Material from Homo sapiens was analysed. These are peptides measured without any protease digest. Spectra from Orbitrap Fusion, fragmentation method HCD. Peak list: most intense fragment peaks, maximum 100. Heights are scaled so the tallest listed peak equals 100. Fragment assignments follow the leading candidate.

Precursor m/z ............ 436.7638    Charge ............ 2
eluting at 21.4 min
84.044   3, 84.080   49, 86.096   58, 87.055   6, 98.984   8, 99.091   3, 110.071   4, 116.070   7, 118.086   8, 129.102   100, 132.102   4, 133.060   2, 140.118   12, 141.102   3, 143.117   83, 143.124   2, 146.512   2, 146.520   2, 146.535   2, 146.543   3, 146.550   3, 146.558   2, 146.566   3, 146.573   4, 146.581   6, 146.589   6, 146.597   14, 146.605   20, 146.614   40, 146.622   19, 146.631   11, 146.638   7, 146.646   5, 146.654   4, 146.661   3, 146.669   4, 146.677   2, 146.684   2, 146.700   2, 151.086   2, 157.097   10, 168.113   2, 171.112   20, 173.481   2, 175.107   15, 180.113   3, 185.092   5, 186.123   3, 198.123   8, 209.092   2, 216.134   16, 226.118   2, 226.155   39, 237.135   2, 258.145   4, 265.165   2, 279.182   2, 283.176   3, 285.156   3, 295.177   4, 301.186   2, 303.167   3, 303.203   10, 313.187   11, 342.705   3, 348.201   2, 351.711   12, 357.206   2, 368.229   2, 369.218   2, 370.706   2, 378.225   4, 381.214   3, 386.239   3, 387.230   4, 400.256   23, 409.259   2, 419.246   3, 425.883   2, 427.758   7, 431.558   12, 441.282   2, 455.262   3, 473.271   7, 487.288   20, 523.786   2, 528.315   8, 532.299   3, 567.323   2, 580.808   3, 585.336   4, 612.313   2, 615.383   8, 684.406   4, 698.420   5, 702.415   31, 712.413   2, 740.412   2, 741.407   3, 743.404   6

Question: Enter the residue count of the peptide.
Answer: Residues: 9.

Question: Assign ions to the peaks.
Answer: [(84.080, "K-NH3 immonium"), (86.096, "L/I immonium"), (118.086, "y1+"), (143.117, "a2+"), (157.097, "y2-H2O+"), (171.112, "b2+"), (175.107, "y2+"), (258.145, "b3+"), (283.176, "PKG internal"), (285.156, "SKS-H2O internal"), (295.177, "KSP-H2O internal"), (303.167, "SKS internal"), (303.203, "y3+"), (313.187, "KSP internal"), (342.705, "y7-H2O++"), (351.711, "y7++"), (368.229, "b4-H2O+"), (378.225, "b8++"), (386.239, "b4+"), (400.256, "y4+"), (427.758, "parent-H2O++"), (441.282, "KSPK internal"), (455.262, "b5-H2O+"), (473.271, "b5+"), (487.288, "y5+"), (615.383, "y6+"), (684.406, "y7-H2O+"), (698.420, "b7+"), (702.415, "y7+")]

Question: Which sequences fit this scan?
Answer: GLSKSPKGV
Conf.: 99%

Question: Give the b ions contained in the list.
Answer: b2, b3, b4, b5, b7 and b8.